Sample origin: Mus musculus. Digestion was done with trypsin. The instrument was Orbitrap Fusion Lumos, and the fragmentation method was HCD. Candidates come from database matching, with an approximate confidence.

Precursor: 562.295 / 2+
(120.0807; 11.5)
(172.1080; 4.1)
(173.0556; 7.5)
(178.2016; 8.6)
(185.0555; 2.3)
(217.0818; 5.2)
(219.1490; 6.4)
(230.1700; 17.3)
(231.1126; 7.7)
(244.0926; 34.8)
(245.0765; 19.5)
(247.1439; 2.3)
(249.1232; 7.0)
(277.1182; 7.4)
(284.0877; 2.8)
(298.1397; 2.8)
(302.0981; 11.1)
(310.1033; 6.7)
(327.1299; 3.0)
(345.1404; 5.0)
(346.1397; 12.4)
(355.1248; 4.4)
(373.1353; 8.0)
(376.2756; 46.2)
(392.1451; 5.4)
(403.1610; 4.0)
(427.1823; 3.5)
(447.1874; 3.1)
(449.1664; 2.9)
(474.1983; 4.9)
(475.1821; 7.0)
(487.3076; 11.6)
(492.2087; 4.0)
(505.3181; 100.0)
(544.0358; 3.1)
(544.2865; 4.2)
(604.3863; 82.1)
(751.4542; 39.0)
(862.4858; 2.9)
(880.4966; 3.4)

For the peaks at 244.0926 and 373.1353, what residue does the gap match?
A difference of 129.0427 is observed; it matches glutamate (E), residue mass 129.0426.

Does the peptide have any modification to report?
Yes. What should be reported: a TMT 6/10/11-plex tag on K8.

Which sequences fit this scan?
  AGDEFVEK(tmt) (0.99)

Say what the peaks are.
120.0807 [imm F]; 173.0556 [int GD]; 217.0818 [int DE-CO]; 219.1490 [int FV-CO]; 230.1700 [cleaved tag]; 244.0926 [b3]; 245.0765 [int DE]; 247.1439 [int FV]; 249.1232 [int EF-CO]; 277.1182 [int EF]; 284.0877 [int GDE-H2O]; 302.0981 [int GDE]; 345.1404 [a4]; 355.1248 [b4-H2O]; 373.1353 [b4]; 376.2756 [y1]; 392.1451 [int DEF]; 449.1664 [int GDEF]; 487.3076 [y2-H2O]; 505.3181 [y2]; 604.3863 [y3]; 751.4542 [y4]; 862.4858 [y5-H2O]; 880.4966 [y5]

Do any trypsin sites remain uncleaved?
Missed cleavages: none.

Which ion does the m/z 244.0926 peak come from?
The identity of the m/z 244.0926 peak is b3: the first 3 residues (AGD), charge 1+.